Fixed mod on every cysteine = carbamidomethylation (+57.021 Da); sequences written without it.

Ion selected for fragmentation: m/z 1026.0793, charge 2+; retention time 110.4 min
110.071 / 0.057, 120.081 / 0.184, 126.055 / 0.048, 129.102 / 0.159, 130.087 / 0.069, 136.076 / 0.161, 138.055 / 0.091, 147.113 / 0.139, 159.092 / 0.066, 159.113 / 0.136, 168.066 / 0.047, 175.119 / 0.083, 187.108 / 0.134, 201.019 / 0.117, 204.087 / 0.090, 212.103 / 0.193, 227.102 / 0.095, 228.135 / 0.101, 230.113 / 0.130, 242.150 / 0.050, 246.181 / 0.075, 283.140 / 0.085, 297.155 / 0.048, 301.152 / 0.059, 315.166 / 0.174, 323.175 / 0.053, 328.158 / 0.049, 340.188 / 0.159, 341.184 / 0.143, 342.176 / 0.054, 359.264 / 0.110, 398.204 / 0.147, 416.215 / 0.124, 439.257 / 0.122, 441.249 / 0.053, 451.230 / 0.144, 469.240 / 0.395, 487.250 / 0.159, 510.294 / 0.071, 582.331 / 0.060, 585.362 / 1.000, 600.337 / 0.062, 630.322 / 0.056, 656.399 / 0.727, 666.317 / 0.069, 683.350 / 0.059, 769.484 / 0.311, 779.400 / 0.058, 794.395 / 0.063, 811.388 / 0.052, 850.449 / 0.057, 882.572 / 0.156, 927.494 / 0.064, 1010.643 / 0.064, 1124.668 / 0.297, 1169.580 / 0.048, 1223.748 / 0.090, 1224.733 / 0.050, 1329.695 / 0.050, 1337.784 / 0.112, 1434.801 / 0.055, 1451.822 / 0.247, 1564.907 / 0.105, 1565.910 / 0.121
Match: SVQTAINNVNQIIAPELVK
Confidence in the match: secure, 99%
Formula: C90H155N25O29
Calculated monoisotopic mass: 2050.1423 Da
Precursor error: +0.9 ppm
Intensity explained: 76%
Backbone bonds with an ion: 15 of 18
Protein's organism: Tenebrio molitor
Observed mass: 2050.144 Da
Order not shown by the fragments: S1-V2, N10-Q11, P15-E16
Interpreted peaks:
y1-H2O+	129.102
y1-NH3+	130.087
y1+	147.113
a2+	159.113
b2+	187.108
int QT-H2O	212.103
int PE	227.102
int VQ	228.135
int QT	230.113
int QI	242.150
y2+	246.181
int QTA-H2O	283.140
b3-H2O+	297.155
int QTA	301.152
b3+	315.166
int PEL	340.188
int INN	342.176
y3+	359.264
b4-H2O+	398.204
b4+	416.215
int PELV	439.257
int INNV	441.249
b5-H2O+	469.240
b5+	487.250
b6-H2O+	582.331
y5+	585.362
b6+	600.337
y6+	656.399
y7+	769.484
b8-NH3+	811.388
y8+	882.572
b9+	927.494
y10+	1124.668
y11+	1223.748
y12+	1337.784
y13-NH3+	1434.801
y13+	1451.822
y14+	1564.907
y14+ M+1	1565.910

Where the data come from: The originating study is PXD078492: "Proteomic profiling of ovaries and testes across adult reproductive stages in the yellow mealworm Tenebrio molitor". Sample from Tenebrio molitor. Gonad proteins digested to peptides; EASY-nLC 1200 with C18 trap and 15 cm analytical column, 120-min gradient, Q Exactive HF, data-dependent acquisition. The digest was prepared with trypsin. Mass spectrometer: Q Exactive HF. Fragmentation method: HCD.